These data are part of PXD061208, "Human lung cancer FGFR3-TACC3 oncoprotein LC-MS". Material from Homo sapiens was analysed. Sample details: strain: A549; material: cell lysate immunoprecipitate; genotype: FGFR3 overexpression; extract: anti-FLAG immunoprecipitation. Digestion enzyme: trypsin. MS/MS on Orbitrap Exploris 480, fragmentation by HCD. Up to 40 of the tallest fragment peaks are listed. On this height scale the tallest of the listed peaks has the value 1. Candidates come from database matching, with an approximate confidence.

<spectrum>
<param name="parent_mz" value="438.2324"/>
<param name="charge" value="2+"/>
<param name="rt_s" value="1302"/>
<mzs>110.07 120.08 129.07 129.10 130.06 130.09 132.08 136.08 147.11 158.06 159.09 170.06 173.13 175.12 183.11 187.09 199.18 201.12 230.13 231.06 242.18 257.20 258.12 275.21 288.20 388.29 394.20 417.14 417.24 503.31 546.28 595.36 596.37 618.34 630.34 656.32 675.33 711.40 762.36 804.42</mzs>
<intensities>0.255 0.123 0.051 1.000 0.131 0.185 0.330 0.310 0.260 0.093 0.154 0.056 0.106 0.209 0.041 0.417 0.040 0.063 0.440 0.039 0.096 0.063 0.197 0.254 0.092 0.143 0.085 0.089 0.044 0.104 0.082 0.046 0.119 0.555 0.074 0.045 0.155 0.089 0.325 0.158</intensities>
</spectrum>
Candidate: AWDDLKK, probability 99%
PTMs: none; Molecular formula: C40H62N10O12; Intensity explained: 52%; Source protein: F-box only protein 3 (FBXO3, Q9UK99)
Peak assignments: y1-H2O+ (129.10); y1-NH3+ (130.09); y1+ (147.11); imm(W) (159.09); a2+ (230.13); y2-H2O+ (257.20); b2+ (258.12); y2+ (275.21); y3+ (388.29); y6-NH3++ (394.20); internal WDD (417.14); y4+ (503.31); y5+ (618.34); y6+ (804.42)